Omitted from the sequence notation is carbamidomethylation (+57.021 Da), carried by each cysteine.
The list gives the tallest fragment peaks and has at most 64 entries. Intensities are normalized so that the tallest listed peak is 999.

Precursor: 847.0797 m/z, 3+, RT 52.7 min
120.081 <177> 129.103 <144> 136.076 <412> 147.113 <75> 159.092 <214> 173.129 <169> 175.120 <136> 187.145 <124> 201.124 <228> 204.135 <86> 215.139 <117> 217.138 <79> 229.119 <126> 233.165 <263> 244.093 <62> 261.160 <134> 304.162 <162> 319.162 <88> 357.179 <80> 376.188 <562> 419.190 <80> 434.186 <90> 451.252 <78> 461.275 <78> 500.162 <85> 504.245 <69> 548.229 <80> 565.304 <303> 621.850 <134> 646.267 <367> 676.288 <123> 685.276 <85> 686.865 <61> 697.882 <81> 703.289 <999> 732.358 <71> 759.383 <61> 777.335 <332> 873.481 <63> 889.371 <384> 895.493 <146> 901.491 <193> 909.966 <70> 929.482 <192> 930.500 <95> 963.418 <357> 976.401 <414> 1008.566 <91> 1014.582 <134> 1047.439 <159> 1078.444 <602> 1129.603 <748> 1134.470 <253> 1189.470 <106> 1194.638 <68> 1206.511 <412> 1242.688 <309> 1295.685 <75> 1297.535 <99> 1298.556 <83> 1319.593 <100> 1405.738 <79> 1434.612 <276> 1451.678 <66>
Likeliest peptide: SLGIRPNYIDIYSASWGPDDDGK
Reliability: 90%
Mods: none
Monoisotopic mass: 2538.2027 Da
Bonds covered: 15 of 22
Organism: Homo sapiens
Precursor neutral mass: 2538.217 Da
Order taken from the database: S1-L2, G3-Y8, P18-D19
Peaks accounted for: 129.10 (y1-H2O), 136.08 (immonium Y), 147.11 (y1), 159.09 (immonium W), 173.13 (a2), 201.12 (b2), 204.14 (y2), 229.12 (int. ID), 319.16 (y3), 434.19 (y4), 451.25 (b8++), 500.16 (int. PDDDG), 565.30 (b10++), 621.85 (b11++), 646.27 (y6), 685.28 (y7-H2O), 703.29 (y7), 889.37 (y8), 901.49 (b8), 909.97 (b16-H2O++), 976.40 (y9), 1014.58 (b9), 1047.44 (y10), 1129.60 (b10), 1134.47 (y11), 1242.69 (b11), 1297.54 (y12), 1405.74 (b12)

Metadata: This one is from Homo sapiens. Protein cleavage by trypsin. Note that fragmentation was by HCD.